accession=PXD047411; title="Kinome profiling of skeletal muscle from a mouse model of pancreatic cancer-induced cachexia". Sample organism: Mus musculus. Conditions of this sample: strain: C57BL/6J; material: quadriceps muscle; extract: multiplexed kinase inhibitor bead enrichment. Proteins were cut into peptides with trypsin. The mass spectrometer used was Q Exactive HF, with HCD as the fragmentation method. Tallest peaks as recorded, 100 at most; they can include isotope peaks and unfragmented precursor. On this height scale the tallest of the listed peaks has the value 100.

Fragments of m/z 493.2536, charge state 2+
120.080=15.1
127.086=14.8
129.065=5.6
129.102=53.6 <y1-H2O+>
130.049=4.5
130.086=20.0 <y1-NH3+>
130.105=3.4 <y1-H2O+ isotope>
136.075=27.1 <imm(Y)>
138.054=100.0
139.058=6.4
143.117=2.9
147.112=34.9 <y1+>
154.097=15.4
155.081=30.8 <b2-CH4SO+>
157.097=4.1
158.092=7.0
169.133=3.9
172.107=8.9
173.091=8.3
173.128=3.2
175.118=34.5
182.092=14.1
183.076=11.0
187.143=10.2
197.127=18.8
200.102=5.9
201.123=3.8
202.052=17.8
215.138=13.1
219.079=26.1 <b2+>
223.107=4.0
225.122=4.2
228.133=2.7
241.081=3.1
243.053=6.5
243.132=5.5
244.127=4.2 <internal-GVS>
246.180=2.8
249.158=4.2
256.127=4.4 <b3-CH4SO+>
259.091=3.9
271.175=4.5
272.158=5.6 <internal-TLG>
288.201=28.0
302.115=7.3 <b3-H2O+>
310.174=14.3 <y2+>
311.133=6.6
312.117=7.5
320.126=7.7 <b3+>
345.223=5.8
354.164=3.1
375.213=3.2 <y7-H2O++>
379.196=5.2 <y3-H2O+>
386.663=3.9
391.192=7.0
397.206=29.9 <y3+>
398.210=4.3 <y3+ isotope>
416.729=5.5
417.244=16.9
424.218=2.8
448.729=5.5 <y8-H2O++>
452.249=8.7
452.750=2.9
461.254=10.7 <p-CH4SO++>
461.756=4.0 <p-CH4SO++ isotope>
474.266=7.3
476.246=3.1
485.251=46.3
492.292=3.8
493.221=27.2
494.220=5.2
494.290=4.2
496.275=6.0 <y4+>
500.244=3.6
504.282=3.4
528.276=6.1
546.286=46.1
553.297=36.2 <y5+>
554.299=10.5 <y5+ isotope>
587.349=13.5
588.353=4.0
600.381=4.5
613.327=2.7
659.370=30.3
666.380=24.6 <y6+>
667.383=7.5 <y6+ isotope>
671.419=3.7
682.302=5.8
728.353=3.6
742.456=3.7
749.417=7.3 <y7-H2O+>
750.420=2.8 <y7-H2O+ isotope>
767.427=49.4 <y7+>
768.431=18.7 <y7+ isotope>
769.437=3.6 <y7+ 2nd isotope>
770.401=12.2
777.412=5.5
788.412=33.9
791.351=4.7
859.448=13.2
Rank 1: AM[Oxidation]TLGVSYK
P(correct): 0.99
Elemental formula: C43H72N10O14S; Calculated monoisotopic mass: 984.4950 Da; Share of listed intensity explained: 38%